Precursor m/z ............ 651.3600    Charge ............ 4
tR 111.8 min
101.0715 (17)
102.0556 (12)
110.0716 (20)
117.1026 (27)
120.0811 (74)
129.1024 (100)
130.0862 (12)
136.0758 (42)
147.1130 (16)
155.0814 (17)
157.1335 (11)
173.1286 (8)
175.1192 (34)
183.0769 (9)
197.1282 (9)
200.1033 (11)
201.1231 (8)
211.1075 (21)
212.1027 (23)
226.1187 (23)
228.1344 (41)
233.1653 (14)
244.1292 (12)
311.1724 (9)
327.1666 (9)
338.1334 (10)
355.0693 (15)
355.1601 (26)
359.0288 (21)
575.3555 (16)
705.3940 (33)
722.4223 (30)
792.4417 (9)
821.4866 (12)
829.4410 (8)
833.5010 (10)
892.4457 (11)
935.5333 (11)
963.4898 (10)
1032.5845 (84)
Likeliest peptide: VQAQGPGLKEAFTNKPNVFTVVTR with an M+1 precursor (strong)
Formula: C117H189N33O34; Theoretical neutral mass: 2600.4075 Da; Explained intensity: 52%; Protein: Filamin-B (FLNB, O75369); Species: Homo sapiens; Measured neutral mass: 2601.411 Da (M+1 peak); Order taken from the database: V1-Q2, A3-K15, T20-T23
Fragment ions: 1032.5845 [y9+] | 120.0811 [imm. F] | 228.1344 [b2+] | 175.1192 [y1+] | 705.3940 [y6-NH3+] | 722.4223 [y6+] | 212.1027 [internal-PN] | 211.1075 [b2-NH3+] | 155.0814 [internal-GP] | 101.0715 [imm. Q] | 575.3555 [y5+] | 102.0556 [imm. E] | 821.4866 [y7+] | 200.1033 [internal-QA] | 935.5333 [y8+] | 311.1724 [internal-PNV] | 201.1231 [internal-TV] | 173.1286 [internal-TV-CO]

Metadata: This one is from Homo sapiens. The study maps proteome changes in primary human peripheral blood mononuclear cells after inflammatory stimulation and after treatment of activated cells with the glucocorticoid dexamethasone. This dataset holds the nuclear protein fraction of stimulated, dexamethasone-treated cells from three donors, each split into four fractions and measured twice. Recorded for this sample: material: peripheral blood mononuclear cells; treatment: inflammatory stimulation plus dexamethasone; extract: nuclear proteins; method: Q Exactive LC-MS/MS. Proteins were proteolysed with trypsin. Fragmentation used: HCD.